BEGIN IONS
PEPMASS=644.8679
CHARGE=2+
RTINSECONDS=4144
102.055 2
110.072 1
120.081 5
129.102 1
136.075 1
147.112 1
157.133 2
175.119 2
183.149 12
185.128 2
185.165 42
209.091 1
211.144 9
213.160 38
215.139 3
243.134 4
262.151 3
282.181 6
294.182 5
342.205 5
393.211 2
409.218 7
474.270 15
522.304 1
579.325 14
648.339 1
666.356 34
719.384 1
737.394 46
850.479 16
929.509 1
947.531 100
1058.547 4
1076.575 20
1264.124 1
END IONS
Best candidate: VLEPLASGLFSR
Confidence in the match: 99%
Mods: none; Formula: C59H97N15O17; Matched intensity: 95%; Backbone bonds with an ion: 10 of 11; Taxon: Sordaria macrospora; Neutral mass: 1287.721 Da
Fragment ions: 102.055 E immonium, 120.081 F immonium, 157.133 int(LA-CO), 175.119 y1, 183.149 int(PL-CO), 185.128 int(LA), 185.165 a2, 211.144 int(PL), 213.160 b2, 215.139 int(LE-CO), 243.134 int(LE), 262.151 y2, 282.181 int(PLA), 342.205 b3, 409.218 y3, 474.270 y9(2+), 522.304 y4, 579.325 y5, 666.356 y6, 719.384 y7-H2O, 737.394 y7, 850.479 y8, 947.531 y9, 1076.575 y10

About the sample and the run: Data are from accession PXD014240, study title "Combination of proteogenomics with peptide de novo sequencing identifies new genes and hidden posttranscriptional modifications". Material from Sordaria macrospora was analysed. Experimental condition: strain: R19027 (wild type); genotype: wild type; genome: PRJNA391581; material: mycelium; time: 7 days; medium: BMM liquid medium; method: trypsin digestion, pH 8. Digestion enzyme: trypsin.